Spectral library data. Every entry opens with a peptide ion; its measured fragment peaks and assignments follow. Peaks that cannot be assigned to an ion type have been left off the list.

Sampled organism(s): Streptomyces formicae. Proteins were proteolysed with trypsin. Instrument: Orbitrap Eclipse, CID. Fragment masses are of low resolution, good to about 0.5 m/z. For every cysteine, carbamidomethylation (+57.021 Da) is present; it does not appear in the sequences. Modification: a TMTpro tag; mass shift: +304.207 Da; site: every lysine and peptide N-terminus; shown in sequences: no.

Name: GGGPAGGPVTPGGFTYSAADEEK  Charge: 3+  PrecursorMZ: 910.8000
(451.33) 0.28 y_1, (452.25) 0.07 y_1 isotope
(580.37) 0.24 y_2, (644.37) 0.11 b_5
(701.39) 0.09 b_6, (709.35) 0.11 y_3
(758.39) 0.39 b_7, (759.39) 0.13 b_7 isotope
(824.45) 0.30 y_4, (830.48) 0.11 b_16-H2O++
(838.35) 0.24 y_13++, (888.97) 0.19 y_14++
(895.47) 0.23 y_5, (896.39) 0.13 y_5 isotope
(954.50) 0.56 b_9, (955.52) 0.24 b_9 isotope
(966.55) 0.10 y_6, (1053.58) 0.17 y_7
(1054.55) 0.14 y_7 isotope, (1055.60) 1.00 b_10
(1056.54) 0.60 b_10 isotope, (1141.02) 0.07 b_22++
(1216.70) 0.09 y_8, (1217.66) 0.07 y_8 isotope
(1675.86) 0.13 y_13
Est. probability: 0.99